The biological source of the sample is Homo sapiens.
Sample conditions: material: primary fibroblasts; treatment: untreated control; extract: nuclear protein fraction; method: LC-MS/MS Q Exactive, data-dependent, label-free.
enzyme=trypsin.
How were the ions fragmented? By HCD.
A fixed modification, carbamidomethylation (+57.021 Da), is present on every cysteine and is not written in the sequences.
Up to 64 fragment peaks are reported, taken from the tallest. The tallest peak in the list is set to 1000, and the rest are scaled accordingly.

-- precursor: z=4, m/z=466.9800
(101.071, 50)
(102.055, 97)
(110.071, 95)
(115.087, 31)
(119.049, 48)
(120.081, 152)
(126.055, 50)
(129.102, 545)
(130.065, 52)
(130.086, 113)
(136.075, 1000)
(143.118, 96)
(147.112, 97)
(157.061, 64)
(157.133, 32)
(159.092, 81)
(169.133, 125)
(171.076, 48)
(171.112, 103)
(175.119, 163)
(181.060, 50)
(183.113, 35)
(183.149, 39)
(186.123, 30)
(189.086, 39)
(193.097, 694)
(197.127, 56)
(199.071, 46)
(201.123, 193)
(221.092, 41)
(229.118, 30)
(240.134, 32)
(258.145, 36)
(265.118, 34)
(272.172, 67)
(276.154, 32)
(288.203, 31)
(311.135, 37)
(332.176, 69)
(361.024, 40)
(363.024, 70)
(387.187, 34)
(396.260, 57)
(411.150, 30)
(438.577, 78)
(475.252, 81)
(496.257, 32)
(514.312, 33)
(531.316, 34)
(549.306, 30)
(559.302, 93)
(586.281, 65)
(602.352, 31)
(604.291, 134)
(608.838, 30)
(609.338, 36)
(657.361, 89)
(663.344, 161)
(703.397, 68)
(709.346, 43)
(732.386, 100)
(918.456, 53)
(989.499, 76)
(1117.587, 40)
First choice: GYESDPVKAWKEAQEK (0.90)
PTMs: none
Formula: C83H125N21O28
Monoisotopic mass: 1863.9003 Da
Precursor mass error: -5.0 ppm
Intensity explained: 64%
Bond coverage: 11 of 15
Neutral mass: 1863.891 Da
Peak annotations:
101.071	immonium Q
102.055	immonium E
129.102	y1-H2O
130.086	y1-NH3
136.075	immonium Y
147.112	y1
159.092	immonium W
169.133	int. PV-CO
193.097	a2
197.127	int. PV
221.092	b2
258.145	y2-H2O
276.154	y2
387.187	y3-NH3
396.260	int. PVKA
438.577	y11^3+
475.252	y4
514.312	int. KAWK
559.302	y9^2+
586.281	y5-H2O
604.291	y5
608.838	y10^2+
609.338	y10^2+ isotope
657.361	y11^2+
732.386	y6
918.456	y7
989.499	y8
1117.587	y9